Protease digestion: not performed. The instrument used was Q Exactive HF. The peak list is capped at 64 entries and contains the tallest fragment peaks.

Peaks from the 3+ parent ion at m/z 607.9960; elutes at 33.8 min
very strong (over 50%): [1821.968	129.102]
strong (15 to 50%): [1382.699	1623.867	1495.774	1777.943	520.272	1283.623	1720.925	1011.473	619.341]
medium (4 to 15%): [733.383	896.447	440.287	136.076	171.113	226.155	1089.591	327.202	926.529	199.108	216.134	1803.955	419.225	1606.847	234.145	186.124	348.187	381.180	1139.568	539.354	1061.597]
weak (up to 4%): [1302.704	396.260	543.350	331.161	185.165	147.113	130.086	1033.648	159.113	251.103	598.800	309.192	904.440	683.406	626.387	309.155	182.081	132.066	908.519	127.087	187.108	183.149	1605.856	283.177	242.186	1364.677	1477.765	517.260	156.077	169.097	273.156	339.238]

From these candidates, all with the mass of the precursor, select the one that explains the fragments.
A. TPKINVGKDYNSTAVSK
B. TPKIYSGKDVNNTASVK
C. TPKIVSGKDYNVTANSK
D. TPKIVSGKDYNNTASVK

Best fit: C

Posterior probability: 0.99
Peaks accounted for: y1-18 129.102, y1-17 130.086, imm. Y 136.076, y1 147.113, internal VS-28 159.113, internal VS-18 169.097, a2 171.113, internal GK 186.124, internal VS 187.108, b2 199.108, y2-18 216.134, internal PK 226.155, y2 234.145, internal KI 242.186, internal SGK 273.156, b3-18 309.192, b3 327.202, y3-17 331.161, internal PKI 339.238, y3 348.187, y4 419.225, b4 440.287, y5 520.272, b5 539.354, y11(2+) 598.800, y6 619.341, b6 626.387, b7 683.406, y7 733.383, y8 896.447, b9-18 908.519, b9 926.529, y9 1011.473, a10 1061.597, b10 1089.591, y10 1139.568, y12 1283.623, b12 1302.704, y13-18 1364.677, y13 1382.699, y14-18 1477.765, y14 1495.774, y15-18 1605.856, y15-17 1606.847, y15 1623.867, y16 1720.925, precursor 1821.968